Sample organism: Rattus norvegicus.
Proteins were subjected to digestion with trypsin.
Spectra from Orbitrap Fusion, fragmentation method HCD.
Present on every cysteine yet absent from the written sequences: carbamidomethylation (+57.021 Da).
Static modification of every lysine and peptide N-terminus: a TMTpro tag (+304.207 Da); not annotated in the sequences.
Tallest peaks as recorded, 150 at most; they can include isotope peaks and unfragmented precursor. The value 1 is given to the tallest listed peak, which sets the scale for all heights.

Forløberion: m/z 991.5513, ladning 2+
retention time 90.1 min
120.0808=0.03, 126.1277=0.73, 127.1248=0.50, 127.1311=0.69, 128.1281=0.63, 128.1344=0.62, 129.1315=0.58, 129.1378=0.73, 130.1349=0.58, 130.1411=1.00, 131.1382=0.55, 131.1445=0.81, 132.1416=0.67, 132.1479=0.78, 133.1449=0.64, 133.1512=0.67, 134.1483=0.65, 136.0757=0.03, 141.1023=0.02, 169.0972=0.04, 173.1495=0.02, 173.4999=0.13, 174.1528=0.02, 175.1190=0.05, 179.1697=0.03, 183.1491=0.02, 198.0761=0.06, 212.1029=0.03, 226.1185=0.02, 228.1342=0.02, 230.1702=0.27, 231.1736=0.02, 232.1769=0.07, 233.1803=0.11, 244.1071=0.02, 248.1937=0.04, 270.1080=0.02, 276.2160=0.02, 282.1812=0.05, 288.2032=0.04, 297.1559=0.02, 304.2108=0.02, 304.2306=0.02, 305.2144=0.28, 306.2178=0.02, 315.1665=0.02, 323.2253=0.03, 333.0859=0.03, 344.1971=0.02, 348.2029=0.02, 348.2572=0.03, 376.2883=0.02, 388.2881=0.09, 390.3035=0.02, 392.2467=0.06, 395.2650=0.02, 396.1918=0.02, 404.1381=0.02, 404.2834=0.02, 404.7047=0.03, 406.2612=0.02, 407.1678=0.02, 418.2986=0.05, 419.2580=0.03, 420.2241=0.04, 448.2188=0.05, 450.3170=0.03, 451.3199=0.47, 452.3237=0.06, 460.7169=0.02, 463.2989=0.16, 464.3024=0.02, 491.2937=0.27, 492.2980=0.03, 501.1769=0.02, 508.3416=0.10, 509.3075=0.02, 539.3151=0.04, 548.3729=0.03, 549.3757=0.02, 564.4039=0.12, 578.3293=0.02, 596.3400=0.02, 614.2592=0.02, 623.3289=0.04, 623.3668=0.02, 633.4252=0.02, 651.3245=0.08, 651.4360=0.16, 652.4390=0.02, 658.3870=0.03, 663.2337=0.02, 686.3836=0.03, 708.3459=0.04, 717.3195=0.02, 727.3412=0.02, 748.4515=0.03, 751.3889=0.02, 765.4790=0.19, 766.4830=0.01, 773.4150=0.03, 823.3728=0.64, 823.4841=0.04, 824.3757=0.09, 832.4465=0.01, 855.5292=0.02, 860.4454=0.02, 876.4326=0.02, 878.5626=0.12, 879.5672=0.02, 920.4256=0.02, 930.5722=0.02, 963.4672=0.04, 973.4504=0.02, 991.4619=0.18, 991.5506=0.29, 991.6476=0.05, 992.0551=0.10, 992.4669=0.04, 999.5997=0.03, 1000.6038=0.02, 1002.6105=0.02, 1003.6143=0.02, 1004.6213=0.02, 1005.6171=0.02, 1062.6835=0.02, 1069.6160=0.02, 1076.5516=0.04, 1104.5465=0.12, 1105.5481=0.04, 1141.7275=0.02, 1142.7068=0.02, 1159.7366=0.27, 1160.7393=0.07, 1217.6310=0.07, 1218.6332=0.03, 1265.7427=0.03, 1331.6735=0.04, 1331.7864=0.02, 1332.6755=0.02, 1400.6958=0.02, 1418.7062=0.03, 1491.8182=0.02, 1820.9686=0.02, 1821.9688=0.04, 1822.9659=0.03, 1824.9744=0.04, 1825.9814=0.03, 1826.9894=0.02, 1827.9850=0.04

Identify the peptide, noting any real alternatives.
WCGDPALLNSLK (99%)

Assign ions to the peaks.
reporter ion: 130.1411
reporter ion: 131.1445
reporter ion: 132.1479
reporter ion: 126.1277
reporter ion: 129.1378
reporter ion: 127.1311
reporter ion: 133.1512
reporter ion: 132.1416
reporter ion: 134.1483
b4: 823.3728
reporter ion: 133.1449
reporter ion: 128.1281
reporter ion: 128.1344
reporter ion: 130.1349
reporter ion: 129.1315
reporter ion: 131.1382
reporter ion: 127.1248
y1: 451.3199
prec++: 991.5506
intact tag: 305.2144
b1: 491.2937
y8: 1159.7366
y4: 765.4790
a1: 463.2989
y3: 651.4360
y2: 564.4039
b7: 1104.5465
y5: 878.5626
prec++ isotope: 992.0551
b4 isotope: 824.3757
b2: 651.3245
b8: 1217.6310
y8 isotope: 1160.7393
y1 isotope: 452.3237
PAL internal: 282.1812
a7: 1076.5516
b3: 708.3459
b7 isotope: 1105.5481
PA internal: 169.0972
b9: 1331.6735
a2: 623.3289
b1 isotope: 492.2980
b10: 1418.7062
CGD internal: 333.0859
b8 isotope: 1218.6332
y4-NH3: 748.4515
b6-H2O: 973.4504
y10: 1331.7864
y11: 1491.8182
intact tag isotope: 306.2178
LN internal: 228.1342
y5 isotope: 879.5672
y7: 1062.6835
PALL internal: 395.2650
y3-H2O: 633.4252
y3 isotope: 652.4390
b10-H2O: 1400.6958
PALLN internal: 509.3075
LNS-H2O internal: 297.1559
a1 isotope: 464.3024
GDP internal: 270.1080
PA-CO internal: 141.1023
b9 isotope: 1332.6755
y8-NH3: 1142.7068
b5: 920.4256
PALLNS internal: 596.3400
LNS internal: 315.1665
y8-H2O: 1141.7275
y4 isotope: 766.4830

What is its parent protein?
E3 ubiquitin-protein ligase (Ubr1, D5MTG9), residues 1576 to 1587; the same sequence is also encoded elsewhere (other genes: 1).

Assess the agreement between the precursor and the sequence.
theoretical_mz=991.5549; error=-3.6 ppm.